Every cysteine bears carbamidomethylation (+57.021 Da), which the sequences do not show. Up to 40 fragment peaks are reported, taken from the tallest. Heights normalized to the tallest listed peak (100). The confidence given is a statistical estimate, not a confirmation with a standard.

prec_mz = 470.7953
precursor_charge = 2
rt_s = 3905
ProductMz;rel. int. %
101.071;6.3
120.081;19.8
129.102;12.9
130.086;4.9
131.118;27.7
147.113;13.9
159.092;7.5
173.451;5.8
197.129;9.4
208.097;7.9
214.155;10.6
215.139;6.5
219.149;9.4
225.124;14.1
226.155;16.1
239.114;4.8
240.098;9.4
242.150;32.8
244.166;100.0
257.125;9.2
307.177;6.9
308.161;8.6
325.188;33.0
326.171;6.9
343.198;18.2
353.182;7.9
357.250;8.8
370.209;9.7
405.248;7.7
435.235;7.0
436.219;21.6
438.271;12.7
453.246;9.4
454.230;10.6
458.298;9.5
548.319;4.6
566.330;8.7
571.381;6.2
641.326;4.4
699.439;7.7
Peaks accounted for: immonium Q (101.071), y1-H2O (129.102), y1-NH3 (130.086), y1 (147.113), internal IT-H2O (197.129), a2 (214.155), internal IT (215.139), b2-NH3 (225.124), y2-H2O (226.155), b2 (242.150), y2 (244.166), internal QQ (257.125), internal QIT-H2O (325.188), internal QIT (343.198), b3-NH3 (353.182), y3 (357.250), b3 (370.209), y7-H2O++ (405.248), y4 (458.298), b5-H2O (566.330), y5 (571.381), y6 (699.439)
Ranking:
1. IQQITIPK (99%)
Precursor mass error: +0.8 ppm; Bonds covered: 6 of 7; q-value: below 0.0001; Source protein: Polyribonucleotide nucleotidyltransferase (pnp, Q8RIA1); Protein's organism: Fusobacterium nucleatum

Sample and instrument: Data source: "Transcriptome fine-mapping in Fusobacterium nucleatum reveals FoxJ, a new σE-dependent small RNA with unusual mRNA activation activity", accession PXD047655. The specimen is from Fusobacterium nucleatum subsp. nucleatum ATCC 23726. Experimental condition: strain: ATCC 23726; material: cells; genome: NZ_CP028109.1. The peptides result from digestion with trypsin. Measured on Orbitrap Fusion (HCD).